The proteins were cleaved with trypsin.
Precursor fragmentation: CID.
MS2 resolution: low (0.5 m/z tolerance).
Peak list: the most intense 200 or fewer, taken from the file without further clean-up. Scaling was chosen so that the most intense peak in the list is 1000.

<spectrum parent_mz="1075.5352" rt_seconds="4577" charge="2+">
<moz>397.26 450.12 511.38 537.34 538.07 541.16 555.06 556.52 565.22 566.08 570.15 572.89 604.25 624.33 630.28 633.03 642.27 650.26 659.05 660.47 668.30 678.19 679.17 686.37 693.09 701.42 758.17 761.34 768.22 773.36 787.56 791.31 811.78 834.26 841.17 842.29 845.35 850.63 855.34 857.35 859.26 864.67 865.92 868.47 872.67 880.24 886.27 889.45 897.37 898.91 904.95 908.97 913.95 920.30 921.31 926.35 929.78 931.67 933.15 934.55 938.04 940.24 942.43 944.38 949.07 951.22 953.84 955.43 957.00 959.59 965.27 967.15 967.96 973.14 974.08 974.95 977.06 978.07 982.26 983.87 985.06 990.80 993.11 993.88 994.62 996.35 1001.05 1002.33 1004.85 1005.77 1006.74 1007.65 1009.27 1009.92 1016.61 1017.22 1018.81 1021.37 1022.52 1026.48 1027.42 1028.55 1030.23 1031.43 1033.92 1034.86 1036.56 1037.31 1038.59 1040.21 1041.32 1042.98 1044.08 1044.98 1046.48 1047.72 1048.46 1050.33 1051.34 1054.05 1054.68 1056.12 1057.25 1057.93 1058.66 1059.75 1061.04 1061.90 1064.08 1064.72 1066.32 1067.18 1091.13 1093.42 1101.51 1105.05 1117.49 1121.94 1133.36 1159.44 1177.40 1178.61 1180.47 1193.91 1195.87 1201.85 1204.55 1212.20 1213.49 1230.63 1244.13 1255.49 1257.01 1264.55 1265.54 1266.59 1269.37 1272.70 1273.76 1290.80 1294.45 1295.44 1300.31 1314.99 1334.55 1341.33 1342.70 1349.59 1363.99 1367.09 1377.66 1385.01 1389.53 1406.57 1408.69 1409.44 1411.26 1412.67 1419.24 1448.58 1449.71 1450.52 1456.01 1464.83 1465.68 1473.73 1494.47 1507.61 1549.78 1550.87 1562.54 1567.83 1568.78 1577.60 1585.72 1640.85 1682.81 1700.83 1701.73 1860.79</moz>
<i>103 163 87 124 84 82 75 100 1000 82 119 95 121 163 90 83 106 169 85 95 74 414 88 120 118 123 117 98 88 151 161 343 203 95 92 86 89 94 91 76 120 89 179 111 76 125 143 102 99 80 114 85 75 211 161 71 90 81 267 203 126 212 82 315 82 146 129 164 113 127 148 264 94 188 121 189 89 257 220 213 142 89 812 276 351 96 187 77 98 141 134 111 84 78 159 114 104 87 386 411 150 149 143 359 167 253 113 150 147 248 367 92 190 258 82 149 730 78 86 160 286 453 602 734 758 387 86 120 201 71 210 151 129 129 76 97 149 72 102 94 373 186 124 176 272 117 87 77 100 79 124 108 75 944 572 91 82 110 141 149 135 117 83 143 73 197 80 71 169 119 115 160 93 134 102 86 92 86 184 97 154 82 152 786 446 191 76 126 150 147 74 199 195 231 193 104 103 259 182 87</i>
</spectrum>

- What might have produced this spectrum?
  ITTGSLLSLSEQELIDC[Carbamidomethyl]DR
Chance of being right: 99%

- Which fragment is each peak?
  y3 450.12, y4 565.22, y4 13C 566.08, b7-H2O 668.30, y5 678.19, y5 13C 679.17, b7 686.37, b8 or y6-H2O 773.36, y6 791.31, b9-H2O 868.47, y7 920.30, y18-H2O++ 1009.92, y8-NH3 1031.43, y8 1048.46, y9-H2O 1159.44, y9 1177.40, b12 1230.63, y10 1264.55, y10 13C 1265.54, b13-NH3 1342.70, y11 1377.66, y12 1464.83, y12 13C 1465.68, b15-H2O 1567.83, b15-H2O 13C 1568.78, b16 1700.83, b16 13C 1701.73